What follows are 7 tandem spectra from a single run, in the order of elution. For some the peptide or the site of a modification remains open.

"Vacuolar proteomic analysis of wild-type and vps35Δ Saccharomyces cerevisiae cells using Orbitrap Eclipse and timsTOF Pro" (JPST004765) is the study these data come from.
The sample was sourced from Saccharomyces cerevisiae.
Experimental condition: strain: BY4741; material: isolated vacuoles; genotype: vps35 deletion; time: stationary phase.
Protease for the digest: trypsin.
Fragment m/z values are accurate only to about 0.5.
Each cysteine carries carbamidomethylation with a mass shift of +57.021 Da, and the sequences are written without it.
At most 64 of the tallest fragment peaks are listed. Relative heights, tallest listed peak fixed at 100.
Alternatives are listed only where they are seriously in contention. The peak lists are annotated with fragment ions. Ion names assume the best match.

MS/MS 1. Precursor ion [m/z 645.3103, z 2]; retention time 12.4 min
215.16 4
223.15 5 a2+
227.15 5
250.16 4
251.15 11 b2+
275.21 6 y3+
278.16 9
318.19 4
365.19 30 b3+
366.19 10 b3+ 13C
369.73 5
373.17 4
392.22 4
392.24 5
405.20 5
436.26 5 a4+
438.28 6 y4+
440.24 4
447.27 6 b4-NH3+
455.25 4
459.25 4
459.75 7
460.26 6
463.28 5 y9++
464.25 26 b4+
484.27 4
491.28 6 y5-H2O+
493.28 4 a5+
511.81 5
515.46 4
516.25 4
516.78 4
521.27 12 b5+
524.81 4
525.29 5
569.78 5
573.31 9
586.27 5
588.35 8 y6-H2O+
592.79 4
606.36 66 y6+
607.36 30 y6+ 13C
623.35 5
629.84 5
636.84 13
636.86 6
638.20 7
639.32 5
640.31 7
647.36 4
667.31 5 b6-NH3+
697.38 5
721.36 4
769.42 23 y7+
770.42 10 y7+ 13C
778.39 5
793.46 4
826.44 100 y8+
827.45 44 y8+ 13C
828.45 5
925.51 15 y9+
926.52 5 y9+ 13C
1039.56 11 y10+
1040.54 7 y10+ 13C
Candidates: {"SYNVGYPAYGAK": 0.99}

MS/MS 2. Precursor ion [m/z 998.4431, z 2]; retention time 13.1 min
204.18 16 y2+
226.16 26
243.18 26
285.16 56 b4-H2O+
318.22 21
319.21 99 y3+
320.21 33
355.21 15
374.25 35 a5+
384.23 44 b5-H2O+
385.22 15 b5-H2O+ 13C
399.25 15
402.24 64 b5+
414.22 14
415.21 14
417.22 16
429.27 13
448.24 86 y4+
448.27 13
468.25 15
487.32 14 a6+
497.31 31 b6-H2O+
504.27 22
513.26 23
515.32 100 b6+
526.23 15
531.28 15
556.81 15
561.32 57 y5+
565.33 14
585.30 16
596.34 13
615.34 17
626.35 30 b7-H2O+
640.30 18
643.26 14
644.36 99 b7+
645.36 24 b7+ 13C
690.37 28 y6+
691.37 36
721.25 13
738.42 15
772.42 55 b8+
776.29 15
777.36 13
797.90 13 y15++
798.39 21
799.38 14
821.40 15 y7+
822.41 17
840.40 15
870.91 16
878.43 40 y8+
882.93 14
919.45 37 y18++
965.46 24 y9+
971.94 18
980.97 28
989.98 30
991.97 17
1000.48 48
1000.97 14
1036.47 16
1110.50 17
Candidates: {"SAGSVIEQDGSSGMEIEN[Deamidated]GK": 0.95}

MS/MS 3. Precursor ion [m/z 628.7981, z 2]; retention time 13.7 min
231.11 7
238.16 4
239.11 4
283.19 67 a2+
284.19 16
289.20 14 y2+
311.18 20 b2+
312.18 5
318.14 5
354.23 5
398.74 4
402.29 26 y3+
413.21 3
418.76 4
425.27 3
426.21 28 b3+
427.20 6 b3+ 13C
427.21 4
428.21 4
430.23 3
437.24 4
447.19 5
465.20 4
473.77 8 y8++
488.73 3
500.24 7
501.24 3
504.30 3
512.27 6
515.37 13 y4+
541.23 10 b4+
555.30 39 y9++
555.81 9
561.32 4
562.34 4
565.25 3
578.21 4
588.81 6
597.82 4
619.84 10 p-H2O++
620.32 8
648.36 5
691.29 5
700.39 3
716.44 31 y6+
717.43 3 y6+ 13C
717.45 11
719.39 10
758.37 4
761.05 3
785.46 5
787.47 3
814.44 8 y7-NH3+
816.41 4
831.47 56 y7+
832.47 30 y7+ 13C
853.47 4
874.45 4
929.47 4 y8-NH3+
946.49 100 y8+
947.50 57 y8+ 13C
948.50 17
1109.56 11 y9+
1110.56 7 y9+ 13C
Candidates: {"FYDN[Deamidated]SNLINR": 0.90, "FYDNSN[Deamidated]LINR": 0.05}

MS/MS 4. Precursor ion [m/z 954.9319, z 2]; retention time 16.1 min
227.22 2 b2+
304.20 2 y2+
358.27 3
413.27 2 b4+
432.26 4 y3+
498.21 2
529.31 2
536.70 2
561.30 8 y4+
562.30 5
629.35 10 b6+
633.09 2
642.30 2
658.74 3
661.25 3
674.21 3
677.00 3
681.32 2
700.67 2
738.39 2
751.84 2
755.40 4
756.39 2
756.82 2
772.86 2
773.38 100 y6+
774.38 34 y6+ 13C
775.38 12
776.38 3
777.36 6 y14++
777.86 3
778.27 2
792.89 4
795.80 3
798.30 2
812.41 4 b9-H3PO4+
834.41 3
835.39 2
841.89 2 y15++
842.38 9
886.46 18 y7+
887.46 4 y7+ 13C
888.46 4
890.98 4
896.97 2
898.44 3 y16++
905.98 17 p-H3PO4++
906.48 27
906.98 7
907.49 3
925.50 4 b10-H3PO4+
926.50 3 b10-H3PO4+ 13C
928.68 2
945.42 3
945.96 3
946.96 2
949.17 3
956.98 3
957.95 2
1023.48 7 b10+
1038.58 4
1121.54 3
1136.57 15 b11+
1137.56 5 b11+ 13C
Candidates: {"LIEGDTGS[Phospho]GIIPDEQER": 0.90, "LIEGDT[Phospho]GSGIIPDEQER": 0.05}

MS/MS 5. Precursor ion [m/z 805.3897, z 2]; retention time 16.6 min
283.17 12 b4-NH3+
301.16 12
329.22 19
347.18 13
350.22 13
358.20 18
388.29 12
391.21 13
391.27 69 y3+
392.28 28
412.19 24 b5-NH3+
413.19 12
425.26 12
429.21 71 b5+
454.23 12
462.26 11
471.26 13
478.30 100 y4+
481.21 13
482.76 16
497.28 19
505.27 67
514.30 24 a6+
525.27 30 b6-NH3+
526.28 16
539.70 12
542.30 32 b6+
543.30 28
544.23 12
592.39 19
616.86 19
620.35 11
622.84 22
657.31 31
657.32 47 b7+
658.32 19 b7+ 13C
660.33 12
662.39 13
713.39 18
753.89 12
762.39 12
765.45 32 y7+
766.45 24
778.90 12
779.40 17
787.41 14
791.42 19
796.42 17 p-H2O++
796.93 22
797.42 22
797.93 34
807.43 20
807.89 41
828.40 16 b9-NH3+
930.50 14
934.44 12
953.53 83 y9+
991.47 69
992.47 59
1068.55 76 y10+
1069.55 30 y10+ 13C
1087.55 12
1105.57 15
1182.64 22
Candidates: {"AGGNELDSTSSLSPFK": 0.80}

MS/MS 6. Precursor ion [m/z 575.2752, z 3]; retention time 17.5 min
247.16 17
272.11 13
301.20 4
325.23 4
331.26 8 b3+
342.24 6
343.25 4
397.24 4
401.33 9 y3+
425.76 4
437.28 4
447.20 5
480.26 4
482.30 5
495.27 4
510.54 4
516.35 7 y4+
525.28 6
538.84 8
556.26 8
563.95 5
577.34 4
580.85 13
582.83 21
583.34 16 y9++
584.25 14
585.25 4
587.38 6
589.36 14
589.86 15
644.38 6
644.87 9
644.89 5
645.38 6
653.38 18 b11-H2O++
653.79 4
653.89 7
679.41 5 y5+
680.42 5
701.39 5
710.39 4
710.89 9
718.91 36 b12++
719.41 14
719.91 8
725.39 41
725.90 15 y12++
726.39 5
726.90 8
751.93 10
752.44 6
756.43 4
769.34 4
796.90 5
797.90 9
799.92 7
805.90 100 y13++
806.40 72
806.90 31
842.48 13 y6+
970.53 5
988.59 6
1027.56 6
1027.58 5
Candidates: {"ICGDIHGQ[Deamidated]YYDLLR": 0.35}

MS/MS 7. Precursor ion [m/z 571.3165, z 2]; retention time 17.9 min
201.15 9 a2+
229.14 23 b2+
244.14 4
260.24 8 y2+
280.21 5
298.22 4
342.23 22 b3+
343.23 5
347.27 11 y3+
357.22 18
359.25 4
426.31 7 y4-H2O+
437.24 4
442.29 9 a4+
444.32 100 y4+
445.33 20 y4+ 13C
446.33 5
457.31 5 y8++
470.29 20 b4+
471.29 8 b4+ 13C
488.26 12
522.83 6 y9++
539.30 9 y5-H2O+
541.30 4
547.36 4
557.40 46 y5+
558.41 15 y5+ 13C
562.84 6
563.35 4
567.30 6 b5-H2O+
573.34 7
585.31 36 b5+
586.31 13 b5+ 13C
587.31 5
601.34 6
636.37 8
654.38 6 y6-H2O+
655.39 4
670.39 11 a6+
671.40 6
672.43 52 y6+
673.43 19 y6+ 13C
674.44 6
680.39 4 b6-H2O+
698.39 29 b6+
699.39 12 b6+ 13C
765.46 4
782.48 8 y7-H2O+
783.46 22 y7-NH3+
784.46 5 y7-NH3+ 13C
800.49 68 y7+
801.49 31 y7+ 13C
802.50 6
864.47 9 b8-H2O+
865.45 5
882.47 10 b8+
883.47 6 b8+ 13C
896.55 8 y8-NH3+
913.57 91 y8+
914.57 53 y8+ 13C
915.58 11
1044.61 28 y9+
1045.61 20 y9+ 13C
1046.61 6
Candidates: {"PMLQDLPSIK": 0.99}